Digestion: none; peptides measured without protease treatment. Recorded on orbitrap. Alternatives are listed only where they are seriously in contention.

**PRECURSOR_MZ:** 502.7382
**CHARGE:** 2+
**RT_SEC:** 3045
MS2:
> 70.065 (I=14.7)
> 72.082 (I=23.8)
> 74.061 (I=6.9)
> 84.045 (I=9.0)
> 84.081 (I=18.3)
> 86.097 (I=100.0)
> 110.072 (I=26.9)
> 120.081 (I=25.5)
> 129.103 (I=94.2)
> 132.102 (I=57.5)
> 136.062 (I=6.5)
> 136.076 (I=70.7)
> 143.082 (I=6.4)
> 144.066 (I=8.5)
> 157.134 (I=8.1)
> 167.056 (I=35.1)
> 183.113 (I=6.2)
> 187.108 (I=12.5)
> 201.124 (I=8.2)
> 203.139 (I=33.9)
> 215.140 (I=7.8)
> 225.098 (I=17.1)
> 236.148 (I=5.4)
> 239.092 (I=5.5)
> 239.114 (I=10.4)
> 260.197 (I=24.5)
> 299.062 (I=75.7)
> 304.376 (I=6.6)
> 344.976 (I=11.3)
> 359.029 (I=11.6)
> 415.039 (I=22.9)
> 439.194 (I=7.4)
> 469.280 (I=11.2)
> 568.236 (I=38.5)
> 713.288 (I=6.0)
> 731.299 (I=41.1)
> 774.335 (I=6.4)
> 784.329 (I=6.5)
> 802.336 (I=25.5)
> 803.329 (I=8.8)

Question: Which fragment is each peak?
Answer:
y1 +L: 132.102
y2 +A: 203.139
b2 +HT: 239.114
b4 +AE: 439.194
b5 +E: 568.236
b6 +Y: 731.299
b7 +A: 802.336
b6-H2O: 713.288
b7-H2O: 784.329
internal-AA: 143.082
imm. T: 74.061
imm. E-H2O: 84.045
imm. L/I: 86.097
imm. H: 110.072
imm. Y: 136.076

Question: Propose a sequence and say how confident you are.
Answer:
1) HTAEEYAAL - confident